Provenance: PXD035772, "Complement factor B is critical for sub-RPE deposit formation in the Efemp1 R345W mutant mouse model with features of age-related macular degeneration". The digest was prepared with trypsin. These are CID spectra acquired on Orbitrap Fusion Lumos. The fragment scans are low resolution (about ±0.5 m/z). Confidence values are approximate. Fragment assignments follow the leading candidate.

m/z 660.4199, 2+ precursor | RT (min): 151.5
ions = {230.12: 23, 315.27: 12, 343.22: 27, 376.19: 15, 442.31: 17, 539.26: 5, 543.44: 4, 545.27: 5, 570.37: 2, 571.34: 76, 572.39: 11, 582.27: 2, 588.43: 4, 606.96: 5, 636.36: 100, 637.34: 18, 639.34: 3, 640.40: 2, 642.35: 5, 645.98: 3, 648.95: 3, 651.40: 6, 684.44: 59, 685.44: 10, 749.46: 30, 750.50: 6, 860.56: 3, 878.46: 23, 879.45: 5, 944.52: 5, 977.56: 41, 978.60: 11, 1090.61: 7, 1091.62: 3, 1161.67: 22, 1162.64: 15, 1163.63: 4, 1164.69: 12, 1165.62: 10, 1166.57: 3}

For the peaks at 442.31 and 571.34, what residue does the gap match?
Observed difference: 129.03. Matching residue: glutamate (E). Residue mass: 129.04.

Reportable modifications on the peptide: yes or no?
Yes, modified as follows: a TMT 6/10/11-plex tag on the N-terminus and a TMT 6/10/11-plex tag on K7.

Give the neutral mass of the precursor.
1318.825 Da, obtained as 2 × (m/z − 1.00728).

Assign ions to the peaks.
376.19 is y1 +K[+229.1629], 539.26 is y2 +Y, 636.36 is y3 +P, 749.46 is y4 +I, 878.46 is y5 +E, 977.56 is y6 +V, 343.22 is b1 +[+229.1629]-I, 442.31 is b2 +V, 571.34 is b3 +E, 684.44 is b4 +I, 944.52 is b6 +PY, 860.56 is y5-H2O, 315.27 is a1, 543.44 is a3, 651.40 is precursor-H2O++, 572.39 is b3 M+1, 637.34 is y3 M+1, 685.44 is b4 M+1, 750.50 is y4 M+1, 879.45 is y5 M+1, 978.60 is y6 M+1

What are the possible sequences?
[+229.1629]-IVEIPYK[+229.1629]
Confidence: confident, 99%

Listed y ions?
y1, y2, y3, y4, y5 and y6.